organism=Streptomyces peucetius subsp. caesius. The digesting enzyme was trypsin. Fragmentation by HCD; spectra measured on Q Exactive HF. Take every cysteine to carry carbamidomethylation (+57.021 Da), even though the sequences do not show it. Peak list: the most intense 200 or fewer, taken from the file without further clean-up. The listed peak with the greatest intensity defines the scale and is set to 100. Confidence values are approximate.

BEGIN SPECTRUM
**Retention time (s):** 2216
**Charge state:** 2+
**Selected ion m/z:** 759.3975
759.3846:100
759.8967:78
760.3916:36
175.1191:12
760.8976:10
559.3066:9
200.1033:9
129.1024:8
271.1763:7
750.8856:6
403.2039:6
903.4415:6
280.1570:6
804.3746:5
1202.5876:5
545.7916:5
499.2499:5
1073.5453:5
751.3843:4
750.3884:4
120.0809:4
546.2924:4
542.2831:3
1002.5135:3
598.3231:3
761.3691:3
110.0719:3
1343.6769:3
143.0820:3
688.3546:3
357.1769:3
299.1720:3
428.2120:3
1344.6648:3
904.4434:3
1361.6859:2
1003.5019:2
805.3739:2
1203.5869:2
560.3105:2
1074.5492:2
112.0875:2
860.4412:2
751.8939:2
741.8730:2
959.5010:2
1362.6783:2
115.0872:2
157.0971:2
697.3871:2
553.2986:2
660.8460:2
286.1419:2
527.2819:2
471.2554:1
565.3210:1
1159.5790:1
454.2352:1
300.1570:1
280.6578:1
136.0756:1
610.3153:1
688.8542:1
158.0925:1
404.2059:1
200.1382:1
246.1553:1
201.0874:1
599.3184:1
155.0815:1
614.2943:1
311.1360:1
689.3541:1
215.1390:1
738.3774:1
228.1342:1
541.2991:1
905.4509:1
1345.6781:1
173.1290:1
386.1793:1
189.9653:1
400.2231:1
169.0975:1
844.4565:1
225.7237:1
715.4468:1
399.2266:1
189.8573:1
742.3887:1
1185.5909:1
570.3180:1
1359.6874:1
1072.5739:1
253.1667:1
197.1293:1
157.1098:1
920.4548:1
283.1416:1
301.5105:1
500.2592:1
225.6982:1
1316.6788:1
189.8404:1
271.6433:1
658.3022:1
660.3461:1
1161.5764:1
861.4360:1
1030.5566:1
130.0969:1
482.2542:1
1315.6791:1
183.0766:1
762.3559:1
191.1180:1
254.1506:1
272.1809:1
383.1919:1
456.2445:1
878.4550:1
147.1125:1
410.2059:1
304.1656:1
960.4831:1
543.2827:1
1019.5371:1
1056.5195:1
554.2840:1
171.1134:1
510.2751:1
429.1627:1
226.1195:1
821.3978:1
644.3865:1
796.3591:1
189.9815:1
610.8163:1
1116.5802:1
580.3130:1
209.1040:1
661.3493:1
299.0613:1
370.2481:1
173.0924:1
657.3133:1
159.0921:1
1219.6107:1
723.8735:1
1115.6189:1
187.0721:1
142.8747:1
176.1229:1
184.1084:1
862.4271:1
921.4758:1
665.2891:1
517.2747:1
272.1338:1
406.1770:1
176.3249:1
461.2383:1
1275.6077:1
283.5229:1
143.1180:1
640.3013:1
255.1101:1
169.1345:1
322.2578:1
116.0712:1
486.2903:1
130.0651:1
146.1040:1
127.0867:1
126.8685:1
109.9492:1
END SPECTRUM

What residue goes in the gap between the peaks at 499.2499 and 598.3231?
Delta = 99.0732; match: valine (V) (residue mass 99.0684).

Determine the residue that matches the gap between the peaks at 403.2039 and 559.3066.
Peak-to-peak difference 156.1027; matches arginine (R), residue mass 156.1011.

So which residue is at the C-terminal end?
That is arginine (R).

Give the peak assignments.
175.12 (y1) | 403.20 (y4) | 559.31 (y5) | 821.40 (y7) | 920.45 (y8) | 1019.54 (y9) | 510.28 (y9(2+)) | 545.79 (y10(2+)) | 1219.61 (y11) | 610.32 (y11(2+)) | 688.35 (y13(2+)) | 723.87 (y14(2+)) | 143.08 (b2) | 200.10 (b3) | 299.17 (b4) | 428.21 (b5) | 499.25 (b6) | 598.32 (b7) | 697.39 (b8) | 844.46 (b9) | 959.50 (b10) | 1343.68 (b14) | 157.11 (y1-18) | 158.09 (y1-17) | 272.13 (y2-17) | 386.18 (y4-17) | 542.28 (y5-17) | 657.31 (y6-17) | 804.37 (y7-17) | 903.44 (y8-17) | 1002.51 (y9-17) | 1072.57 (y10-18) | 1073.55 (y10-17) | 1202.59 (y11-17) | 410.21 (b5-18) | 580.31 (b7-18) | 115.09 (a2) | 271.18 (a4) | 471.26 (a6) | 1315.68 (a14) | 750.39 (parent-18(2+)) | 750.89 (parent-17(2+)) | 129.10 (internal GV-28) | 143.12 (internal AV-28) | 157.10 (internal GV) | 171.11 (internal AV) | 173.09 (internal EA-28) | 183.08 (internal EA-18) | 201.09 (internal EA) | 228.13 (internal AGV) | 286.14 (internal GVE) | 300.16 (internal VEA) | 357.18 (internal AGVE) | 399.23 (internal VEAV) | 461.24 (internal VVFD) | 112.09 (R-17 immonium) | 120.08 (F immonium) | 176.12 (y1 isotope) | 272.18 (a4 isotope) | 404.21 (y4 isotope) | 543.28 (y5-17 isotope) | 546.29 (y10(2+) isotope) | 560.31 (y5 isotope) | 610.82 (y11(2+) isotope) | 688.85 (y13(2+) isotope) | 689.35 (y13(2+) 2nd isotope) | 751.38 (parent-17(2+) isotope) | 805.37 (y7-17 isotope) | 904.44 (y8-17 isotope) | 905.45 (y8-17 2nd isotope) | 1074.55 (y10-17 isotope) | 1203.59 (y11-17 isotope) | 1316.68 (a14 isotope)

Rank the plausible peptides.
1) AAGVEAVVFDRGGNR (prob. 0.99)

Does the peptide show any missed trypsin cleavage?
1, on the C-terminal side of R11.

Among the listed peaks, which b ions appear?
b2, b3, b4, b5, b6, b7, b8, b9, b10 and b14.